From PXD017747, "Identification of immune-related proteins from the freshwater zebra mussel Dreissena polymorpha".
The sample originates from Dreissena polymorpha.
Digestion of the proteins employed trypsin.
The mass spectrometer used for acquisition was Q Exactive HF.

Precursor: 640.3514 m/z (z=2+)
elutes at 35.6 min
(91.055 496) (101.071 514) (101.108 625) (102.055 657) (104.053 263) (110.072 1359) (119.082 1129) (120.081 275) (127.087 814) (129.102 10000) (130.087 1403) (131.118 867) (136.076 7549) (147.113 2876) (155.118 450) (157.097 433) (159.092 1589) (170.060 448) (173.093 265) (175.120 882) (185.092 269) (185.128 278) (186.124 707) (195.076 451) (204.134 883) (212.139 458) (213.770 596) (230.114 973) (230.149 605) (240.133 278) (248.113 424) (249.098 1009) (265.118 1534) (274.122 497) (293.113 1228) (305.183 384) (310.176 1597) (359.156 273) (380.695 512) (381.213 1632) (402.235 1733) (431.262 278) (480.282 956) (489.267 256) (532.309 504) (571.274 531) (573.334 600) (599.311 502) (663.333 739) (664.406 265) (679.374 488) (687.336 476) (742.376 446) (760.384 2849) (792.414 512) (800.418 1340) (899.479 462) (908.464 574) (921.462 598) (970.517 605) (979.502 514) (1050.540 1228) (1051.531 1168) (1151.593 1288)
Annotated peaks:
101.108  a1
102.055  imm(E)
129.102  y1-18
130.087  y1-17
136.076  imm(Y)
147.113  y1
212.139  b2-18
230.149  b2
310.176  y2
381.213  y3
480.282  y4
664.406  y6
687.336  b7
800.418  b8
899.479  b9
908.464  y8
970.517  b10
979.502  y9
1050.540  y10
1151.593  y11
Possible identities:
#1 KTAAEDALVAYK, 99%
Elemental formula: C57H94N14O19 | Mass error: +4.9 ppm | Explained intensity: 53% | Bond coverage: 10 of 11 | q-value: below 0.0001 | Source protein: 14-3-3 protein epsilon (DPMN_015430, A0A9D4NB14) | Location: 142-153 | Taxon: Dreissena polymorpha | Residues the ladder does not order: E5-D6
Probable second peptide in the scan: YEKEMTNYVPSSSPTGK (3+), giving y2 204.134, b2 293.113, y3 305.183, y4 402.235, y5 489.267, y7 663.333, y8 760.384